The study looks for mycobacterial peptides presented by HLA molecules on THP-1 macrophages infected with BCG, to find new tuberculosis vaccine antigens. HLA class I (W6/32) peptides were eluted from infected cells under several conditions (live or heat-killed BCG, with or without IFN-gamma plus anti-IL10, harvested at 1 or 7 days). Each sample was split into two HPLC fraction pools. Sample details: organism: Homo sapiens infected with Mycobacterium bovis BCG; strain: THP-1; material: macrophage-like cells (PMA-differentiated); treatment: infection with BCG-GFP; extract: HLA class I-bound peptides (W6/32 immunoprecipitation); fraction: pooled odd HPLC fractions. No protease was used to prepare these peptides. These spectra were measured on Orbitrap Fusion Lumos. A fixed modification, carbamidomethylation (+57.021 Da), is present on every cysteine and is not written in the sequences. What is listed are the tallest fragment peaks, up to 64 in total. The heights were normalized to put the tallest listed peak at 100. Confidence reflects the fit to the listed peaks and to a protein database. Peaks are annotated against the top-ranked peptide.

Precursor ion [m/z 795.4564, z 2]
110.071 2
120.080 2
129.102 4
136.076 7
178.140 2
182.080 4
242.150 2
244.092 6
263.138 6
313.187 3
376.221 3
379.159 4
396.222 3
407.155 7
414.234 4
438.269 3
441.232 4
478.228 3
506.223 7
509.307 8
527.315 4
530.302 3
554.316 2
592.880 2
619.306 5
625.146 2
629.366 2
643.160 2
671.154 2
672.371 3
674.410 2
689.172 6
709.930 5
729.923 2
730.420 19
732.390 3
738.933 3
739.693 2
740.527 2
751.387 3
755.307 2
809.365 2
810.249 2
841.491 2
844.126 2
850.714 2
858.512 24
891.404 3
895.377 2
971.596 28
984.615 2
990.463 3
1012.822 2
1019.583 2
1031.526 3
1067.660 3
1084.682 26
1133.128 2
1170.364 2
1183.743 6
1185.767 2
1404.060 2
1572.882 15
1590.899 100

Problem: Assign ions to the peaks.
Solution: 530.302 y4; 629.366 y5 +V; 730.420 y6 +T; 858.512 y7 +K; 971.596 y8 +L; 1084.682 y9 +I; 1183.743 y10 +V; 244.092 b3 +GDA; 407.155 b4 +Y; 506.223 b5 +V; 619.306 b6 +I; 732.390 b7 +L; 841.491 y7-NH3; 1067.660 y9-NH3; 379.159 a4; 478.228 a5; 376.221 int(YVI); 136.076 Imm-Y

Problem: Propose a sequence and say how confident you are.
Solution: {"GDAYVILKTVQLRN": "99%"}

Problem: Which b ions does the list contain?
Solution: b3, b4, b5, b6 and b7.

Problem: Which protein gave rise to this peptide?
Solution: Gelsolin (GSN, P06396, Homo sapiens), residues 92 to 105; number of other genes with the same peptide: 1.

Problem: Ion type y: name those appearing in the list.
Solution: y4, y5, y6, y7, y8, y9 and y10.

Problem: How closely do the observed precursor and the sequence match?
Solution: The computed m/z is 795.4541; the error is therefore +2.9 ppm.